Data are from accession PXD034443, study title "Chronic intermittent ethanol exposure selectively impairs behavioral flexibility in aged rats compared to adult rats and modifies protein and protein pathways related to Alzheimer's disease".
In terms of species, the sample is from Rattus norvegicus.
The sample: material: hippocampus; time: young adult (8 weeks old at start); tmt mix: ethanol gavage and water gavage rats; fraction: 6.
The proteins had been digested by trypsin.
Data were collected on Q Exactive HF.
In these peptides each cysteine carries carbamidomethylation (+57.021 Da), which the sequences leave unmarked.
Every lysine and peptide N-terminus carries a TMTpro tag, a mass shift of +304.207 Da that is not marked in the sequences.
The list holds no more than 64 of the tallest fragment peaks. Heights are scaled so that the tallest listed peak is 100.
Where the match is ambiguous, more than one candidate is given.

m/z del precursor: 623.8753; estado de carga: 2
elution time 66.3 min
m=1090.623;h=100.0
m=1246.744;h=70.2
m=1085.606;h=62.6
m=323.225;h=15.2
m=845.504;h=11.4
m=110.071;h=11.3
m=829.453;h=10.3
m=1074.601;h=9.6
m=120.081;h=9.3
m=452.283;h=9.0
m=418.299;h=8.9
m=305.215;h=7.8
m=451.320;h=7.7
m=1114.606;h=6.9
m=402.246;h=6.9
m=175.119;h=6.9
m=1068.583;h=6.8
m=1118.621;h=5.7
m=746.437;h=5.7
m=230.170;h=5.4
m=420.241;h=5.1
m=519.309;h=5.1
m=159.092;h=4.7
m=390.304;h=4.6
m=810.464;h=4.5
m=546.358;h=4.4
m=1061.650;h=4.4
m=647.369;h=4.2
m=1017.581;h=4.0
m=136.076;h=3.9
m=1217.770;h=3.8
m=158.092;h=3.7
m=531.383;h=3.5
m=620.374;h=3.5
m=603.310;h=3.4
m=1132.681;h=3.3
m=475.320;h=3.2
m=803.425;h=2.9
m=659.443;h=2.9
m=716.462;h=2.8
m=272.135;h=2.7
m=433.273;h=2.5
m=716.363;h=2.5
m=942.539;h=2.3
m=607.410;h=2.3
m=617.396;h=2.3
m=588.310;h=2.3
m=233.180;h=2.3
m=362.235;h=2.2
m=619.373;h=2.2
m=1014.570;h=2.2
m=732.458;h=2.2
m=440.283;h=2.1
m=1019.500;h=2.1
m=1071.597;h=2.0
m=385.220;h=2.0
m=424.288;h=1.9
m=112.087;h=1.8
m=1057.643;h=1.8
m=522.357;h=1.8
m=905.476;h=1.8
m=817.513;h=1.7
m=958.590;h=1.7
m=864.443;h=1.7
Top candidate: ILQGELGGR
Confidence: fairly confident
Mods: only the fixed ones; Elemental formula: C48[13C]7H96N14[15N]2O16; Precursor mass error: -0.4 ppm; Backbone bonds with an ion: 7 of 8; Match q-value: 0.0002; Protein match: Spectrin, beta, non-erythrocytic 4 (Sptbn4, A0A0G2K677); Taxon: Rattus norvegicus; Residues whose order the peaks leave open: none
Matched peaks:
m=1090.623;h=100.0 <none>
m=1246.744;h=70.2 <p>
m=1085.606;h=62.6 <none>
m=323.225;h=15.2 <none>
m=845.504;h=11.4 <b5>
m=110.071;h=11.3 <none>
m=829.453;h=10.3 <y8>
m=1074.601;h=9.6 <none>
m=120.081;h=9.3 <none>
m=452.283;h=9.0 <none>
m=418.299;h=8.9 <b1>
m=305.215;h=7.8 <cleaved tag>
m=451.320;h=7.7 <none>
m=1114.606;h=6.9 <none>
m=402.246;h=6.9 <y4>
m=175.119;h=6.9 <y1>
m=1068.583;h=6.8 <none>
m=1118.621;h=5.7 <none>
m=746.437;h=5.7 <none>
m=230.170;h=5.4 <none>
m=420.241;h=5.1 <none>
m=519.309;h=5.1 <none>
m=159.092;h=4.7 <none>
m=390.304;h=4.6 <a1>
m=810.464;h=4.5 <none>
m=546.358;h=4.4 <none>
m=1061.650;h=4.4 <none>
m=647.369;h=4.2 <none>
m=1017.581;h=4.0 <none>
m=136.076;h=3.9 <none>
m=1217.770;h=3.8 <none>
m=158.092;h=3.7 <y1-NH3>
m=531.383;h=3.5 <b2>
m=620.374;h=3.5 <none>
m=603.310;h=3.4 <none>
m=1132.681;h=3.3 <none>
m=475.320;h=3.2 <none>
m=803.425;h=2.9 <none>
m=659.443;h=2.9 <b3>
m=716.462;h=2.8 <b4>
m=272.135;h=2.7 <y3-NH3>
m=433.273;h=2.5 <none>
m=716.363;h=2.5 <y7>
m=942.539;h=2.3 <none>
m=607.410;h=2.3 <none>
m=617.396;h=2.3 <none>
m=588.310;h=2.3 <y6>
m=233.180;h=2.3 <none>
m=362.235;h=2.2 <none>
m=619.373;h=2.2 <none>
m=1014.570;h=2.2 <none>
m=732.458;h=2.2 <none>
m=440.283;h=2.1 <none>
m=1019.500;h=2.1 <none>
m=1071.597;h=2.0 <none>
m=385.220;h=2.0 <y4-NH3>
m=424.288;h=1.9 <none>
m=112.087;h=1.8 <imm(R-NH3)>
m=1057.643;h=1.8 <none>
m=522.357;h=1.8 <none>
m=905.476;h=1.8 <none>
m=817.513;h=1.7 <a5>
m=958.590;h=1.7 <b6>
m=864.443;h=1.7 <none>